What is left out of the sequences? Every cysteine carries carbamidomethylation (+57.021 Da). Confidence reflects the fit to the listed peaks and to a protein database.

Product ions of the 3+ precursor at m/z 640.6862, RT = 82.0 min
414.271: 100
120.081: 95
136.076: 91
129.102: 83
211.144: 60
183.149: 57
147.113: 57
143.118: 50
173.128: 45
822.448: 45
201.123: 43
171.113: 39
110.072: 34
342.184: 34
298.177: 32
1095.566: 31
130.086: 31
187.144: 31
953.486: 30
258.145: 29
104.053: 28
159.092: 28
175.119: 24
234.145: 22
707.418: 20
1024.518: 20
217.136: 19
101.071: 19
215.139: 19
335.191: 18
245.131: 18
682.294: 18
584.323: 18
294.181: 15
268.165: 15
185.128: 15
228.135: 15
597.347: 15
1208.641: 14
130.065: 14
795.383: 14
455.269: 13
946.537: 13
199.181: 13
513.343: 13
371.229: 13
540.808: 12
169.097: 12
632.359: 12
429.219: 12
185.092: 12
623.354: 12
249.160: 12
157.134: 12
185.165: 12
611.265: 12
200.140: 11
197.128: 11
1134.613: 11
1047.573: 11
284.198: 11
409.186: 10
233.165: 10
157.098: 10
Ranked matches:
1. LGISPLMLAAMN[Deamidated]GHVPAVK, probability 99%
Mods: deamidation on N12; Intensity explained: 46%; Bond coverage: 12 of 18; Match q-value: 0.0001; Precursor neutral mass: 1919.037 Da; Order not shown by the fragments: L1-G2, P5-M7, G13-H14, P16-V18
Assigned peaks: 147.113 (y1), 414.271 (y4), 513.343 (y5), 707.418 (y7), 822.448 (y8), 953.486 (y9), 1024.518 (y10), 1095.566 (y11), 1208.641 (y12), 171.113 (b2), 284.198 (b3), 371.229 (b4), 129.102 (y1-H2O), 130.086 (y1-NH3), 143.118 (a2), 258.145 (GIS internal), 268.165 (VPA internal), 298.177 (ISP internal), 342.184 (PLM internal), 409.186 (N[Deamidated]GHV internal), 429.219 (SPLM internal), 455.269 (PLML internal), 104.053 (imm M), 110.072 (imm H)

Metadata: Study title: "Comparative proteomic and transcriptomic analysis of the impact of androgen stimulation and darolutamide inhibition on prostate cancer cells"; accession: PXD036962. The specimen is from Homo sapiens. Conditions of this sample: strain: VCaP; material: prostate cancer cell line. Digested with trypsin. Fragmentation: HCD; instrument: Q Exactive Plus.